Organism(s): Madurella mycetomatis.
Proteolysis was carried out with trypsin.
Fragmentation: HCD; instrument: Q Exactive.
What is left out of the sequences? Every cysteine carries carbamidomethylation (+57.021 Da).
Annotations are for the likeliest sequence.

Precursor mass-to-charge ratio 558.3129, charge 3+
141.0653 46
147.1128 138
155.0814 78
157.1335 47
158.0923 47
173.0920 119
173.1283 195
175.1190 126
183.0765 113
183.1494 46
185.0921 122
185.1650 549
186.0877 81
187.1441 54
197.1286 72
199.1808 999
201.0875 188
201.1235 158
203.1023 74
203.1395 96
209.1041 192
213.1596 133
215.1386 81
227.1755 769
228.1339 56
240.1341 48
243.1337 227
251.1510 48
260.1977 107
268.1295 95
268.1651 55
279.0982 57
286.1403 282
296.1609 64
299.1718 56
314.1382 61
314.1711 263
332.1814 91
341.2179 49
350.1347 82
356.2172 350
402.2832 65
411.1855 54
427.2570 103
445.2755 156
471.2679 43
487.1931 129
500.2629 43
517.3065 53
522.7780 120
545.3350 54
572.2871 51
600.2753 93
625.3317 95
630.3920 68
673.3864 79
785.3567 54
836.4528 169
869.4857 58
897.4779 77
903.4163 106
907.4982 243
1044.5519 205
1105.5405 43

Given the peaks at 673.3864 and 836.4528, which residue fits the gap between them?
A gap of 163.0664 fits tyrosine (Y), residue mass 163.0633.

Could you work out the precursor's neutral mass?
The m/z less the proton mass (1.00728), all multiplied by 3, is 1671.917 Da.

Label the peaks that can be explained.
y1 = 147.11, y2 = 260.20, y4 = 445.28, y6 = 673.39, y7 = 836.45, y8 = 907.50, y9 = 1044.55, y9(2+) = 522.78, b2 = 213.16, a2 = 185.17, DIG internal = 286.14, IGQ internal = 299.17, AYD internal = 350.13, HAYD internal = 487.19

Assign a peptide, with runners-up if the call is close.
#1 LVTTTIHAYDIGQLK [very high, 99%]

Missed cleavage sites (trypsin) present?
Zero missed sites.